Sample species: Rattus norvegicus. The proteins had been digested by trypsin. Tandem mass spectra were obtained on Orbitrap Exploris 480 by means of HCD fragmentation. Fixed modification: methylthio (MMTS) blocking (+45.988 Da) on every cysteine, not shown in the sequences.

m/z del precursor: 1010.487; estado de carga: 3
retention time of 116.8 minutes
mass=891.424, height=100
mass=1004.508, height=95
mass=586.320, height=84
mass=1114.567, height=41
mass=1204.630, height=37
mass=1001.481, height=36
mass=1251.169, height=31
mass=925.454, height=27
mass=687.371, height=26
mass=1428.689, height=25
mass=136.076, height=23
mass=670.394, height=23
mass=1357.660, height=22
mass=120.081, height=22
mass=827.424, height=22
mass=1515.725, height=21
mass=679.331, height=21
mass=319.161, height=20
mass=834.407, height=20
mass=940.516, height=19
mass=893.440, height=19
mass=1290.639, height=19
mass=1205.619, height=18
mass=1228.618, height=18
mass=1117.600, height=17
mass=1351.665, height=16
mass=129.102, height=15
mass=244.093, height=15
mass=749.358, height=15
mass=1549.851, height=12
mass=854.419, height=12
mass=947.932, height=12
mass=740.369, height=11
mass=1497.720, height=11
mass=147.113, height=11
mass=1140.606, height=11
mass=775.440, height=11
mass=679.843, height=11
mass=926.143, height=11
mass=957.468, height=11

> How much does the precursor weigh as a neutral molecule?
Take the m/z, subtract 1.00728, multiply what remains by 3, and you get 3028.439 Da.

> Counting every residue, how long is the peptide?
Length: 28 residues.

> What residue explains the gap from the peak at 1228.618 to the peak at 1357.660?
That is a gap of 129.042, so it matches glutamate (E) (residue mass 129.043).

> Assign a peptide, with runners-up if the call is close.
GVFHGIENFINEASYM(+15.99)SILGM(+15.99)TPGLGDK (confident, 99%)

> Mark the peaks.
  147.113 y1
  319.161 y3
  586.320 y6
  687.371 y7
  834.407 y8
  891.424 y9
  1004.508 y10
  1117.600 y11
  1204.630 y12
  1351.665 y13
  740.369 b7
  854.419 b8
  1001.481 b9
  1114.567 b10
  1228.618 b11
  1357.660 b12
  679.331 b12^2
  1428.689 b13
  1515.725 b14
  827.424 y9-CH4SO
  940.516 y10-CH4SO
  1497.720 b14-H2O
  749.358 b14-H2O^2
  947.932 b17-H2O^2
  129.102 a2
  244.093 int(EN)
  120.081 imm. F
  136.076 imm. Y

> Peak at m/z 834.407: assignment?
Assignment for m/z 834.407: y8, i.e. the last 8 residues (MTPGLGDK), charge 1+.